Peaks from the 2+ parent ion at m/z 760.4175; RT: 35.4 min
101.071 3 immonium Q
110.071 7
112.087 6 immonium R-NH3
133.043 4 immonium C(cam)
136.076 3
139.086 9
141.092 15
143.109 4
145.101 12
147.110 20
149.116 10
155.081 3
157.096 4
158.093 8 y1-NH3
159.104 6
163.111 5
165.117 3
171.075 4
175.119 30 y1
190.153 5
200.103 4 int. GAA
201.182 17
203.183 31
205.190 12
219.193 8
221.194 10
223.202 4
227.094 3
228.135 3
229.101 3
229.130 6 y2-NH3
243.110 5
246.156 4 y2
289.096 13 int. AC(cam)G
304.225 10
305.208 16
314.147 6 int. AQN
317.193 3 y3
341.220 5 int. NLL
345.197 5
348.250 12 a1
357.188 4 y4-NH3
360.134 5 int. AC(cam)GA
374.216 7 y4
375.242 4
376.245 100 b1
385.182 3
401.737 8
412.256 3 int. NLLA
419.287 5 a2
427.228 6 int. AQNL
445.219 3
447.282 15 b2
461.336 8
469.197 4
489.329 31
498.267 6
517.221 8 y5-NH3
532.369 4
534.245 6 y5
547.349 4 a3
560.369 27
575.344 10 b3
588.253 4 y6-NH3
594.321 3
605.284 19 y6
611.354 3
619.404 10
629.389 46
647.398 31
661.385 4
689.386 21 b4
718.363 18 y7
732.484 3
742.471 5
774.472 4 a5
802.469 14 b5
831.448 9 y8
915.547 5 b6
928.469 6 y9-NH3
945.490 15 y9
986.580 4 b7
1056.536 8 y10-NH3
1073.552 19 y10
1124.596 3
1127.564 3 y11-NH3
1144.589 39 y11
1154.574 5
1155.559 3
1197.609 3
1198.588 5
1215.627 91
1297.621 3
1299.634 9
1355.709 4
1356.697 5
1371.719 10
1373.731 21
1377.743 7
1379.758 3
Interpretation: (itraq8)-AAQNLLAC(cam)GAAR (99%)
Intensity explained: 43%; Backbone bonds with an ion: 11 of 11; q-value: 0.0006; Order taken from the database: none

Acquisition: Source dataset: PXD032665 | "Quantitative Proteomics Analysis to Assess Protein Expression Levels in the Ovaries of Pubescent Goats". The biological source of the sample is Capra hircus. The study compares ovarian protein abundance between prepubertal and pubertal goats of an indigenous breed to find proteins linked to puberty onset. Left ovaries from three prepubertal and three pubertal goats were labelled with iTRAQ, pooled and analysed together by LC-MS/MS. The protein sample was treated with trypsin for digestion. For these measurements the instrument was Q Exactive HF.